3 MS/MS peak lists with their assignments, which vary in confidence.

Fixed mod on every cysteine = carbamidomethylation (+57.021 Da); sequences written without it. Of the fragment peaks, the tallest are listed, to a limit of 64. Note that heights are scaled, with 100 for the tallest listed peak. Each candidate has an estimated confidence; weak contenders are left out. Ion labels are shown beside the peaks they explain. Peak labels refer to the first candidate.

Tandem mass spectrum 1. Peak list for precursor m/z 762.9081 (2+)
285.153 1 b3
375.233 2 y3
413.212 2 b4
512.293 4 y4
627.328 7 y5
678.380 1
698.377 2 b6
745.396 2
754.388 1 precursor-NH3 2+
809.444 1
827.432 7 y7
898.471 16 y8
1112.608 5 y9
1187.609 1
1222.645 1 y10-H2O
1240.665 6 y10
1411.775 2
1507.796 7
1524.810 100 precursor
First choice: NGLQK[hydroxyisobutyryl]ASLDHTVR 90%
Modified residues: hydroxyisobutyrylation on K5 | Monoisotopic mass: 1523.8056 Da | Precursor error: -2.6 ppm | Share of listed intensity explained: 92% | Backbone bonds with an ion: 7 of 12 | Precursor neutral mass: 1523.802 Da | Residues whose order the peaks leave open: N1-L3, S7-L8, T11-R13

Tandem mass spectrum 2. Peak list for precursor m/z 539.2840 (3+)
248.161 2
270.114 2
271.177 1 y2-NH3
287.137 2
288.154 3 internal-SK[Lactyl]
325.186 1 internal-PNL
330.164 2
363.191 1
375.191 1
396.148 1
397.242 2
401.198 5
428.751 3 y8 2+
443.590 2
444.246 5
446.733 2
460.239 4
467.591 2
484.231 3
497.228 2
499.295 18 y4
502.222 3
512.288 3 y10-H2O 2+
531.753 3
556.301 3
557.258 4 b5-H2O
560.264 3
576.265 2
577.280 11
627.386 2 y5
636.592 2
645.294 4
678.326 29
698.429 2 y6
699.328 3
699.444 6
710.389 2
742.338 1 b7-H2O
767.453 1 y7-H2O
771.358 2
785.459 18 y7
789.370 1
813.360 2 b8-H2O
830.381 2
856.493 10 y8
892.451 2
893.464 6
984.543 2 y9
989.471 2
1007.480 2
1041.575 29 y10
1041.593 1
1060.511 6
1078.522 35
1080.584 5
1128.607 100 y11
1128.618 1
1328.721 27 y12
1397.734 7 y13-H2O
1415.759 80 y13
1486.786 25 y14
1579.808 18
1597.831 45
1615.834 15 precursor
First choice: EASK[Lactyl]SGQASAKPNLR 75%; else anything else 25%
Precursor neutral mass: 1614.830 Da

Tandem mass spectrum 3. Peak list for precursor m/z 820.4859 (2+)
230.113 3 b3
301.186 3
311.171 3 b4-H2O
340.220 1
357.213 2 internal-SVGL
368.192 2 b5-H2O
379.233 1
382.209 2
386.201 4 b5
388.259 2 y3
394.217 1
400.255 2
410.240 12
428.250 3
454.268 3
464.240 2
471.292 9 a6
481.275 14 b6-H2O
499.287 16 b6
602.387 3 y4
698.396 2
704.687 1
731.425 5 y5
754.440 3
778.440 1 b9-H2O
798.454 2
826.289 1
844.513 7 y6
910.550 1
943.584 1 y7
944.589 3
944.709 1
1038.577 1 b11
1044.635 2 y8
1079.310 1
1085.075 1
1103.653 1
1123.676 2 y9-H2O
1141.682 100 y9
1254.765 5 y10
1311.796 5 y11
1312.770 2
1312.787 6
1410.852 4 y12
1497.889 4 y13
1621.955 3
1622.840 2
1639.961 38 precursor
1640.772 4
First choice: AASVGLPTVLEK[hydroxyisobutyryl]LQK 90%
Modified residues: hydroxyisobutyrylation on K12 | Monoisotopic mass: 1638.9556 Da | Precursor error: +1.0 ppm | Share of listed intensity explained: 79% | Backbone bonds with an ion: 11 of 14 | Precursor neutral mass: 1638.957 Da | Residues whose order the peaks leave open: L13-K15

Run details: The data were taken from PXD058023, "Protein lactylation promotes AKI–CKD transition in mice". Sample organism: Mus musculus. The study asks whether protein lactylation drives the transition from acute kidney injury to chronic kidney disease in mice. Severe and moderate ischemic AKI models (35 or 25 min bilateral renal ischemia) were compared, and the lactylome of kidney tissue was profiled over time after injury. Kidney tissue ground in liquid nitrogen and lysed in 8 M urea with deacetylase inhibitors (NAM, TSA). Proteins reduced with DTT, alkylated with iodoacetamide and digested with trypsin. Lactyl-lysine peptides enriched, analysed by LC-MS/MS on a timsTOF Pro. Enzyme used for proteolysis: trypsin. Recorded on timsTOF Pro. Fragments with a clear isotope pattern were recalculated as singly charged ions.